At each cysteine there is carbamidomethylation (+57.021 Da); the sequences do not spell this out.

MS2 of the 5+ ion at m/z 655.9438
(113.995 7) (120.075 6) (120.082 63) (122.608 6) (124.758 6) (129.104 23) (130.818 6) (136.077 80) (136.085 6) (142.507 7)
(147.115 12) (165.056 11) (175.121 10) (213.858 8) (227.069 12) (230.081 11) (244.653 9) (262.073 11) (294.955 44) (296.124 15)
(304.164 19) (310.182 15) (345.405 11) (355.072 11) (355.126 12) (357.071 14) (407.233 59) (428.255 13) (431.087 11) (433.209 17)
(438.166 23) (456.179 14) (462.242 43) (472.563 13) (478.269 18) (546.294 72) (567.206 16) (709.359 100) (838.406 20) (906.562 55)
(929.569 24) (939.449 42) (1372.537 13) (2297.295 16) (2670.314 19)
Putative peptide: (+42.01)-ADHGEPIGRGTKVILHLKEDQTEYLEER
ID confidence: strong
Alternative assignments: none found
Molecular formula: C142H227N41O48
Precursor mass error: +7.4 ppm
Intensity explained: 35%
Bond coverage: 7 of 27
Peak assignments: {"136.08": "Imm-Y", "175.12": "y1", "304.16": "y2", "433.21": "y3", "546.29": "y4", "709.36": "y5", "838.41": "y6", "939.45": "y7"}

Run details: The sample was sourced from Homo sapiens. The digest was prepared with trypsin. Spectra were acquired by HCD fragmentation.